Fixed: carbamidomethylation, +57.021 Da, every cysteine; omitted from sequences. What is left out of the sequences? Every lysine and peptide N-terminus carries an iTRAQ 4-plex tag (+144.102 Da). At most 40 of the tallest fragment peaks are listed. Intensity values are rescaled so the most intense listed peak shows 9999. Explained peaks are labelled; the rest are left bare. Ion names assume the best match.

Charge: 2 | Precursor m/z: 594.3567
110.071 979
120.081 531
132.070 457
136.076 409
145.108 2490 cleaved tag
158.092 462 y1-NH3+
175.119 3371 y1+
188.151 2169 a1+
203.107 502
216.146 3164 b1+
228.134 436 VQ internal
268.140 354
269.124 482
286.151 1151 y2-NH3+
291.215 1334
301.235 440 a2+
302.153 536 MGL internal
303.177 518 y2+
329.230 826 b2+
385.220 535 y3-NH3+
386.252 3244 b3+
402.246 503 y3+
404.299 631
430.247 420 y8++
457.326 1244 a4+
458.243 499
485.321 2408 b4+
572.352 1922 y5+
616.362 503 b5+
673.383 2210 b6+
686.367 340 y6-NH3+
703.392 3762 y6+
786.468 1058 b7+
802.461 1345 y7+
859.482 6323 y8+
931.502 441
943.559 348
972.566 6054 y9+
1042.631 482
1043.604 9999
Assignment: ALGVMGLVQR - 99%
PTMs: only the fixed ones
Mass error: +0.9 ppm
Bond coverage: 9 of 9
Measured neutral mass: 1186.699 Da

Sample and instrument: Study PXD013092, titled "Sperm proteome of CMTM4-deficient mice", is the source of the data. organism=Mus musculus. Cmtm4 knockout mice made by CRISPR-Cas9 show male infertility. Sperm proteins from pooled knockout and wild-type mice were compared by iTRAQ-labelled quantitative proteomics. Recorded for this sample: material: sperm; itraq mix: Cmtm4 knockout and wild type. Enzymatic digestion was performed using trypsin. Which instrument? Q Exactive.